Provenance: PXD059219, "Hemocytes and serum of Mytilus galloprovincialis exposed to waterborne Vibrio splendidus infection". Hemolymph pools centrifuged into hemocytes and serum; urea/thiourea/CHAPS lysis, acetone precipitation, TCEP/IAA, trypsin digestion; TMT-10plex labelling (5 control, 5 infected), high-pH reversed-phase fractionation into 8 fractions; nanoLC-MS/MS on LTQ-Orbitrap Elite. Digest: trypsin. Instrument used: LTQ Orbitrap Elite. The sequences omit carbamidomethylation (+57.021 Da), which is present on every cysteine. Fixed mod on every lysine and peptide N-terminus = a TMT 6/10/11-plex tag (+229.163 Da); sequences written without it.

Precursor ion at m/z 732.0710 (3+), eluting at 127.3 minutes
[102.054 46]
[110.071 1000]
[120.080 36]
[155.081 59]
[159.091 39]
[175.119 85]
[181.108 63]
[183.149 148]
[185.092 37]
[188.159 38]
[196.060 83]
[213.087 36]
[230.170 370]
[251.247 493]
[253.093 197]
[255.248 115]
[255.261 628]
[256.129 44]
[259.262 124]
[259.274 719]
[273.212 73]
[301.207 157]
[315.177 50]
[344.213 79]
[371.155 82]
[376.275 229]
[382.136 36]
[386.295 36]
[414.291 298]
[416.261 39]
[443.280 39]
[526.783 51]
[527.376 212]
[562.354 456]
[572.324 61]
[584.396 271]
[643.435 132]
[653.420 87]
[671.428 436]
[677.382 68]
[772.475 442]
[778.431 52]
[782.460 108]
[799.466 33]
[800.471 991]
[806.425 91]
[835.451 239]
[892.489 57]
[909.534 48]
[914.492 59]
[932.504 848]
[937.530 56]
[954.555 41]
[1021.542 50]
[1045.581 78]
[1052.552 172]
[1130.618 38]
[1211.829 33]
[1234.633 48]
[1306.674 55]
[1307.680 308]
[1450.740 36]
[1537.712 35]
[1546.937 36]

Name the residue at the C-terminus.
K, lysine.

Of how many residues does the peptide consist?
The peptide has 16 residues.

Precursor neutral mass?
It comes to 2193.191 Da, via (m/z − 1.00728) × 3.

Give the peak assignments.
376.275 = y1 +K, 562.354 = y2 +W, 677.382 = y3 +D, 778.431 = y4 +T, 835.451 = y5 +G, 932.504 = y6 +P, 1045.581 = y7 +I, 301.207 = b1 +A, 414.291 = b2 +I, 527.376 = b3 +L, 584.396 = b4 +G, 671.428 = b5 +S, 800.471 = b6 +E, 937.530 = b7 +H, 1052.552 = b8 +D, 526.783 = b8^2, 914.492 = y6-H2O, 653.420 = b5-H2O, 782.460 = b6-H2O, 273.212 = a1, 386.295 = a2, 643.435 = a5, 772.475 = a6, 909.534 = a7, 155.081 = internal PG, 185.092 = internal DP-CO, 213.087 = internal DP, 253.093 = internal HD, 256.129 = internal PGT, 371.155 = internal PGTD, 382.136 = internal EHD, 102.054 = imm(E), 110.071 = imm(H), 159.091 = imm(W), 230.170 = tag ion

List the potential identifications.
AILGSEHDPIPGTDWK
Confidence in the match: 0.99
Not ruled out: none found

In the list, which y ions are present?
y1, y2, y3, y4, y5, y6 and y7.

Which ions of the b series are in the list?
b1, b2, b3, b4, b5, b6, b7 and b8.

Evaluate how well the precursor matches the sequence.
The m/z should be 732.0685 in theory, so the error is +3.5 ppm.

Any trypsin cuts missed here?
Count: 0.